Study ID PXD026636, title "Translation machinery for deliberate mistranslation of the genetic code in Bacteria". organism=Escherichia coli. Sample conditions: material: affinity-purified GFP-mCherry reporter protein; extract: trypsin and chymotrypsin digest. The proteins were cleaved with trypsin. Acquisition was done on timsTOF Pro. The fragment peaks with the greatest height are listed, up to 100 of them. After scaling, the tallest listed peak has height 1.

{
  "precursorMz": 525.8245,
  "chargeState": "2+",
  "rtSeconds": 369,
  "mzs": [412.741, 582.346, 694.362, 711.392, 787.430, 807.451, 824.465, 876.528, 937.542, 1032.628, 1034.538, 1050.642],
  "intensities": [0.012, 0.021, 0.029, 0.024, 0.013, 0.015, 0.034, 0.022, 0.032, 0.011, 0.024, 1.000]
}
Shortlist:
1. ILIEGPPRR	very high
Monoisotopic mass: 1049.6346 Da | Bonds covered: 5 of 8 | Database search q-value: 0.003 | Protein match: 2-oxoadipate dioxygenase/decarboxylase (ydcJ, P76097) | Protein's organism: Escherichia coli | Order not fixed by the main ion series: G5-R8
Ion assignments:
  1050.642 precursor
  824.465 y7
  937.542 y8
  694.362 y6-NH3
  711.392 y6
  876.528 b8
  582.346 y5
  807.451 y7-NH3
  412.741 y7^2